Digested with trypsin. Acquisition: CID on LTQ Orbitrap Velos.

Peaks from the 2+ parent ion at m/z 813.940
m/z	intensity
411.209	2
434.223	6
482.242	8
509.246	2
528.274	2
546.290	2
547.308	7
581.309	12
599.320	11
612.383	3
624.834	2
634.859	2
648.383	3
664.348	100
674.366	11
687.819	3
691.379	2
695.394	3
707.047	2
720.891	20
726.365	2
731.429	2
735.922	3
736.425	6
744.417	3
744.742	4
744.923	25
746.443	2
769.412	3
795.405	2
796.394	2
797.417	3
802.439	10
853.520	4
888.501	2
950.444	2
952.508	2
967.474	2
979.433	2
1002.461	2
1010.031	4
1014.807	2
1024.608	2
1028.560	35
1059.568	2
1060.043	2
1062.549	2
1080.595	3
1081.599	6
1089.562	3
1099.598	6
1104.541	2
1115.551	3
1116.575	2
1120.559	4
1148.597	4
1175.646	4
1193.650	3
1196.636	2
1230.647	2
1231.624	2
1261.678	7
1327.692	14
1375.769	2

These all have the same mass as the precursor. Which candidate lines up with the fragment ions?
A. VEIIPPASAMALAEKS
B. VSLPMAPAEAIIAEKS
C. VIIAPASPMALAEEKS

B = VSLPMAPAEAIIAEKS.

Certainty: 0.99
Fragment assignments:
mz,ion
434.223,y4
547.308,y5
581.309,b6-H2O
599.320,b6
664.348,y13²⁺
720.891,y14²⁺
731.429,y7
1028.560,y10
1099.598,y11
1175.646,b12-H2O
1193.650,b12
1230.647,y12
1327.692,y13